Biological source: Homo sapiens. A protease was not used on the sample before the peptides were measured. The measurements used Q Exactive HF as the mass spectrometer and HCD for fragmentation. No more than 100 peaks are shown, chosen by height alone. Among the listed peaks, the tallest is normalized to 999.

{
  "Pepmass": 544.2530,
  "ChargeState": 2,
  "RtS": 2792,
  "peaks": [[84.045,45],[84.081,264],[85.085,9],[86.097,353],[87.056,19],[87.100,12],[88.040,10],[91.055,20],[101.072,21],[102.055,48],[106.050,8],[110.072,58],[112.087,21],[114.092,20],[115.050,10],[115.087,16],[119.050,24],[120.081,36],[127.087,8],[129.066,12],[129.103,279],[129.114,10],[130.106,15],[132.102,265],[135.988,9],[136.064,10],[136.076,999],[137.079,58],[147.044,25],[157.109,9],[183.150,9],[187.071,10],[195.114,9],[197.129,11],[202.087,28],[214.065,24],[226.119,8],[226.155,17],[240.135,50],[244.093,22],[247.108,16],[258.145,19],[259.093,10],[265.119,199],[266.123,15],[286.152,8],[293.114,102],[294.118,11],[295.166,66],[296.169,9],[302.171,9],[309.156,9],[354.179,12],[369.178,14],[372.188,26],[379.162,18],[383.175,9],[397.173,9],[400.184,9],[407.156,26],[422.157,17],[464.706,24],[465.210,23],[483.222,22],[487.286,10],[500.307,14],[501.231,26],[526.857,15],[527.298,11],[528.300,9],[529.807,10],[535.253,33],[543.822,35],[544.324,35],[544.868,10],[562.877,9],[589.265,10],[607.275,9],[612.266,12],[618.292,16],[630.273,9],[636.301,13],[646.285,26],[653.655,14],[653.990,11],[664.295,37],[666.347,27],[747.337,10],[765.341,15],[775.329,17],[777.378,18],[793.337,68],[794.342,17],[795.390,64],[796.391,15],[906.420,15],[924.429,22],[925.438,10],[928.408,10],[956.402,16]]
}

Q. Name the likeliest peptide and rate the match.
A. YEEKGGEYL
Match confidence: 99%

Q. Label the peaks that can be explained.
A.
- y1, 132.102
- y2, 295.166
- y6, 666.347
- y7, 795.390
- y8, 924.429
- b2, 293.114
- b3, 422.157
- b5, 607.275
- b6, 664.295
- b7, 793.337
- b7²⁺, 397.173
- b8, 956.402
- y1-H2O, 114.092
- y7-H2O, 777.378
- y8-H2O, 906.420
- b5-H2O, 589.265
- b6-H2O, 646.285
- b7-H2O, 775.329
- a2, 265.119
- a6, 636.301
- a7, 765.341
- a8, 928.408
- int. GG-CO, 87.056
- int. GG, 115.050
- int. GE, 187.071
- int. EK-H2O, 240.135
- int. GGE, 244.093
- int. EK, 258.145
- int. EE, 259.093
- int. EKGG, 372.188
- int. GGEY, 407.156
- imm E-H2O, 84.045
- imm K-NH3, 84.081
- imm L/I, 86.097
- imm E, 102.055
- imm Y, 136.076
- imm K-NH3 isotope, 85.085
- imm L/I isotope, 87.100
- imm Y isotope, 137.079
- a2 isotope, 266.123
- b2 isotope, 294.118
- y2 isotope, 296.169
- b7 isotope, 794.342
- y7 isotope, 796.391
- y8 isotope, 925.438

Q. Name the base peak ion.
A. m/z 136.076 is assigned as imm Y, that is, the immonium ion of tyrosine.

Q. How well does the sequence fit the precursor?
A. The calculated m/z comes out at 544.2508, for an error of +4.1 ppm.

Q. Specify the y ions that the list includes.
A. y1, y2, y6, y7 and y8.

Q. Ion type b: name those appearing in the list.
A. b2, b3, b5, b6, b7 and b8.